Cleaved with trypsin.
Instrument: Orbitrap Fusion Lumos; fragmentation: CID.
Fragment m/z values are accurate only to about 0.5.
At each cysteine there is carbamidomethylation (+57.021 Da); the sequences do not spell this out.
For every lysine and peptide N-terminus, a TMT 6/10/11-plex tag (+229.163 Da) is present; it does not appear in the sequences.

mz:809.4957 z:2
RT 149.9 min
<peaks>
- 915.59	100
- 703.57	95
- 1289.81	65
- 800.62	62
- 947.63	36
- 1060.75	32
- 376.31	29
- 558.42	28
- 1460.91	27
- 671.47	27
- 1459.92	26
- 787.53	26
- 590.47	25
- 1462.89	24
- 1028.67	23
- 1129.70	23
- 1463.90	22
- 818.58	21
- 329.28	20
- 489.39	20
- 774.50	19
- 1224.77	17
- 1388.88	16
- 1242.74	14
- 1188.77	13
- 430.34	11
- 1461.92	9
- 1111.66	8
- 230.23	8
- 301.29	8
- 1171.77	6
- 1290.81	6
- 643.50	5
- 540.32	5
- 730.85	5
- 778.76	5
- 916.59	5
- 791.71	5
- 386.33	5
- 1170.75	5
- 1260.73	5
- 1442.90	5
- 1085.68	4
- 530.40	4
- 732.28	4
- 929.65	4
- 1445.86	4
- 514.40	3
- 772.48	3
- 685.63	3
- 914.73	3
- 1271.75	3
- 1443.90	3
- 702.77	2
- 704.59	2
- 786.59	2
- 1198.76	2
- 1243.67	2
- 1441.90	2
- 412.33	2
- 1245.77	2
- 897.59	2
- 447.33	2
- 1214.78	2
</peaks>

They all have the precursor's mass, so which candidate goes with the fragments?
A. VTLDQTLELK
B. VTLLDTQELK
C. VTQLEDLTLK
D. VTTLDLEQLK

Answer C: VTQLEDLTLK.

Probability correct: 0.99
Peak assignments: 301.29 a1, 329.28 b1, 376.31 y1, 412.33 b2-H2O, 430.34 b2, 489.39 y2, 530.40 a3, 540.32 b3-H2O, 558.42 b3, 590.47 y3, 643.50 a4, 671.47 b4, 685.63 y4-H2O, 703.57 y4, 704.59 y4 13C, 772.48 a5, 818.58 y5, 897.59 b6-H2O, 915.59 b6, 916.59 b6 13C, 929.65 y6-H2O, 947.63 y6, 1028.67 b7, 1060.75 y7, 1111.66 b8-H2O, 1129.70 b8, 1170.75 y8-H2O, 1171.77 y8-NH3, 1188.77 y8, 1214.78 a9, 1224.77 b9-H2O, 1242.74 b9, 1243.67 b9 13C, 1271.75 y9-H2O, 1289.81 y9, 1290.81 y9 13C